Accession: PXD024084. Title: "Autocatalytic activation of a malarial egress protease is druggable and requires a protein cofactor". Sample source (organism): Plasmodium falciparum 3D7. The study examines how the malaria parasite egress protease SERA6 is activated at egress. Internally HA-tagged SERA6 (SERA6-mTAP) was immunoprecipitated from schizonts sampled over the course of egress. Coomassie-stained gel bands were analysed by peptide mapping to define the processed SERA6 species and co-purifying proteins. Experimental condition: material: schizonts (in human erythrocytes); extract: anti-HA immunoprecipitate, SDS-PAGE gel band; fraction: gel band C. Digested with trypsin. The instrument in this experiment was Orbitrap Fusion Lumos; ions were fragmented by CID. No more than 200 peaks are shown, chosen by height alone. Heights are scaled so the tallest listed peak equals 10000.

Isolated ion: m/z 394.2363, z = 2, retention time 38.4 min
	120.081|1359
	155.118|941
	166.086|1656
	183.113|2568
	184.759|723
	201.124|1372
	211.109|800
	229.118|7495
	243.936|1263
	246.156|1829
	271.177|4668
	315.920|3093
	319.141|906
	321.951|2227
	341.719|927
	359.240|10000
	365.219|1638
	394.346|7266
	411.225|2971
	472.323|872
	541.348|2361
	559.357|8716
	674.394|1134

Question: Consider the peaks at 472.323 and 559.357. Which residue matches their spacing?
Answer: The residue matching the gap of 87.034 is serine (S), residue mass 87.032.

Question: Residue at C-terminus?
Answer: R, that is, arginine.

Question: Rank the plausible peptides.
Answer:
* LDSILAR	0.98

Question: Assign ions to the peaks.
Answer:
201.124 a2
211.109 b2-H2O
229.118 b2
246.156 y2
271.177 y5-H2O^2
359.240 y3
411.225 b4-H2O
472.323 y4
541.348 y5-H2O
559.357 y5